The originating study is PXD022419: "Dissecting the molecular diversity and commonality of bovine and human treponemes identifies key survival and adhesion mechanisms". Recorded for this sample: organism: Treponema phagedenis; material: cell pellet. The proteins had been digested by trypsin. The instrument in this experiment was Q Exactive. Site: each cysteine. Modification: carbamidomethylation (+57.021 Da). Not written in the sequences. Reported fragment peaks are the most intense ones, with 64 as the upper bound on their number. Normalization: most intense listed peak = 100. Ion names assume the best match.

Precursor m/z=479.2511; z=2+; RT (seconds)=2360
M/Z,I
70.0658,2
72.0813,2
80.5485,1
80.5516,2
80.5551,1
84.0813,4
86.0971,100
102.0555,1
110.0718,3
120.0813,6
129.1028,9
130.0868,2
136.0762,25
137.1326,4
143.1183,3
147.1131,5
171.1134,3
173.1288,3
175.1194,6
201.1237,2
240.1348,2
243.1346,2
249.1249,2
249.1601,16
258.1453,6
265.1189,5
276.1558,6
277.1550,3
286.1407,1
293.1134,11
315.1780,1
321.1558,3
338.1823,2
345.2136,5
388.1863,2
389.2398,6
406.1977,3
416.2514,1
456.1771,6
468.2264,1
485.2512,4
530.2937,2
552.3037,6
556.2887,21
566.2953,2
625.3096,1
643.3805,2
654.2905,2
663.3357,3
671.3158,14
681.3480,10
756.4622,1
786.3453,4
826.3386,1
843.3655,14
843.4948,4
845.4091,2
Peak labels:
m/z 84.0813: Imm-K-NH3
m/z 86.0971: Imm-L/I
m/z 102.0555: Imm-E
m/z 129.1028: y1-H2O
m/z 130.0868: y1-NH3
m/z 136.0762: Imm-Y
m/z 147.1131: y1
m/z 243.1346: internal LE
m/z 249.1601: a2
m/z 258.1453: y2-H2O
m/z 265.1189: internal YE-CO
m/z 276.1558: y2
m/z 277.1550: b2
m/z 293.1134: internal YE
m/z 388.1863: b3-H2O
m/z 389.2398: y3
m/z 406.1977: b3
m/z 456.1771: internal YEY
m/z 552.3037: y4
m/z 663.3357: y5-H2O
m/z 681.3480: y5
Best match: LYEYLEK (confident)
PTMs: none
Calculated mass: 956.4855 Da
Precursor error: +2.2 ppm
Intensity explained: 64%
Bonds covered: 5 of 6
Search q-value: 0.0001
Precursor neutral mass: 956.488 Da
Likely also present: ISLINAPTK, 2+, precursor 478.79. Ions: b2 201.1237, y3 345.2136, y4 416.2514, y5 530.2937, y6 643.3805, y7 756.4622, y8 843.4948